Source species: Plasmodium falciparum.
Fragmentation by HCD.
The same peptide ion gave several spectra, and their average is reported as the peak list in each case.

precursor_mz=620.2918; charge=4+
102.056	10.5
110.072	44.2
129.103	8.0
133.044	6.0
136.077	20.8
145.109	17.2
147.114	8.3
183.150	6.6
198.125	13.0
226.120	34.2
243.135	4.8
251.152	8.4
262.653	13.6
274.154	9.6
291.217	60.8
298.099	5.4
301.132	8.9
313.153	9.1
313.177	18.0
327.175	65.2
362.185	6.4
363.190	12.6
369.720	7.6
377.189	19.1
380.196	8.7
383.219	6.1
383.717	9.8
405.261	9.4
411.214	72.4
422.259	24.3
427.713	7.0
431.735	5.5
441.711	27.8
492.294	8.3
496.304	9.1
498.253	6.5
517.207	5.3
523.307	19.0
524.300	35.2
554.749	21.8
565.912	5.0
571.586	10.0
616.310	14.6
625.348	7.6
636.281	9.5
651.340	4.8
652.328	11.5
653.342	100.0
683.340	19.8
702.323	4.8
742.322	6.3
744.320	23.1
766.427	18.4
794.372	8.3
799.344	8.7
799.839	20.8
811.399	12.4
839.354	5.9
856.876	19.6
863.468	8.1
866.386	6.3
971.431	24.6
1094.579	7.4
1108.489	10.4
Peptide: [+144.1021]-EHLEIPQSEYHC[+57.0215]QC[+57.0215]TMK[+144.1021] 99%
Formula: C99[13C]6H164N28[15N]2O33S3
Intensity explained: 80%
Bonds covered: 14 of 16
Order not fixed by the main ion series: P6-Q7, S8-E9
Fragment matches:
102.056	10.5 "immonium E"
110.072	44.2 "immonium H"
129.103	8.0 "none"
133.044	6.0 "immonium C(cam)"
136.077	20.8 "immonium Y"
145.109	17.2 "cleaved tag"
147.114	8.3 "none"
183.150	6.6 "none"
198.125	13.0 "int(PQ-CO)"
226.120	34.2 "int(PQ)"
243.135	4.8 "int(LE)"
251.152	8.4 "int(HL)"
262.653	13.6 "b3++"
274.154	9.6 "b1+"
291.217	60.8 "y1+"
298.099	5.4 "int(HC[+57.0215])"
301.132	8.9 "int(YH)"
313.153	9.1 "int(PQS)"
313.177	18.0 "none"
327.175	65.2 "b4++"
362.185	6.4 "int(HLE-H2O)"
363.190	12.6 "none"
369.720	7.6 "none"
377.189	19.1 "none"
380.196	8.7 "int(HLE)"
383.219	6.1 "a2+"
383.717	9.8 "b5++"
405.261	9.4 "none"
411.214	72.4 "b2+"
422.259	24.3 "y2+"
427.713	7.0 "none"
431.735	5.5 "none"
441.711	27.8 "none"
492.294	8.3 "none"
496.304	9.1 "a3+"
498.253	6.5 "none"
517.207	5.3 "int(SEYH)"
523.307	19.0 "y3+"
524.300	35.2 "b3+"
554.749	21.8 "y7++"
565.912	5.0 "none"
571.586	10.0 "y12+++"
616.310	14.6 "none"
625.348	7.6 "a4+"
636.281	9.5 "y8++"
651.340	4.8 "none"
652.328	11.5 "none"
653.342	100.0 "b4+"
683.340	19.8 "y4+"
702.323	4.8 "none"
742.322	6.3 "int(PQSEYH)"
744.320	23.1 "y10++"
766.427	18.4 "b5+"
794.372	8.3 "y5-NH3+"
799.344	8.7 "y11-H2O++"
799.839	20.8 "y11-NH3++"
811.399	12.4 "y5+"
839.354	5.9 "none"
856.876	19.6 "y12++"
863.468	8.1 "none"
866.386	6.3 "none"
971.431	24.6 "y6+"
1094.579	7.4 "none"
1108.489	10.4 "y7+"